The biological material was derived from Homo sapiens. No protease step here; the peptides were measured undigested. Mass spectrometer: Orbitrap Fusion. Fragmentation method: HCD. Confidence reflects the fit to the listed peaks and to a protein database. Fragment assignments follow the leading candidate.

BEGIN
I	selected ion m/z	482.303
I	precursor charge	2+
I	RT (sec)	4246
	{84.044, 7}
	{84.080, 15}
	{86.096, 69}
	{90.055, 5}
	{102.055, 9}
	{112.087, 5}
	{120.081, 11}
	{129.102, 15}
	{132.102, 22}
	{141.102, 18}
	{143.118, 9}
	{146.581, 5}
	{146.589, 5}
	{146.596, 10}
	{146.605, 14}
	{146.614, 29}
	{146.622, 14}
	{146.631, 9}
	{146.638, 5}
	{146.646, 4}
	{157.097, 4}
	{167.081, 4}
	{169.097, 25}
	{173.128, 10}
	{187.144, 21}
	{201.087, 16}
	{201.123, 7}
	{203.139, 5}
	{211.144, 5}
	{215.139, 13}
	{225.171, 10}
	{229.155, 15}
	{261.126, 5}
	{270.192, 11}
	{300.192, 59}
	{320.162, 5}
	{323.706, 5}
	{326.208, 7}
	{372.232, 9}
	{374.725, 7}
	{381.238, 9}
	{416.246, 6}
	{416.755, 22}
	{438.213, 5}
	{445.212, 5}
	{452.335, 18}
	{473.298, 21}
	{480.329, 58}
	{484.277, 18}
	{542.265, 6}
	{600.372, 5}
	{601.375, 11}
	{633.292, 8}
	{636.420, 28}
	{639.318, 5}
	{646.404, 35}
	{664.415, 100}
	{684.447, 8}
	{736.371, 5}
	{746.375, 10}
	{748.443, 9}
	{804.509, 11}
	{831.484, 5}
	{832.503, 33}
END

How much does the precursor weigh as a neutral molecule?
The neutral mass is 962.591 Da, from (m/z − 1.00728) × 2.

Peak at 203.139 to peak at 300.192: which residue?
The separation is 97.053, consistent with proline (P) at residue mass 97.053.

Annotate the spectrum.
L/I immonium at 86.10; R-NH3 immonium at 112.09; y1 at 132.10; int. PA-CO at 141.10; int. PA at 169.10; y2 at 203.14; int. LP at 211.14; b2 at 270.19; y3 at 300.19; b6-H2O²⁺ at 323.71; b7-H2O²⁺ at 372.23; b7²⁺ at 381.24; b8²⁺ at 416.76; a4 at 452.34; prec-H2O²⁺ at 473.30; b4 at 480.33; y5 at 484.28; a6 at 636.42; b6-H2O at 646.40; b6 at 664.42; a8 at 804.51; b8 at 832.50

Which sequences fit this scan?
* RLPLPSPAL (99%)

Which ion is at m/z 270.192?
Assignment for m/z 270.192: b2, i.e. the first 2 residues (RL), charge 1+.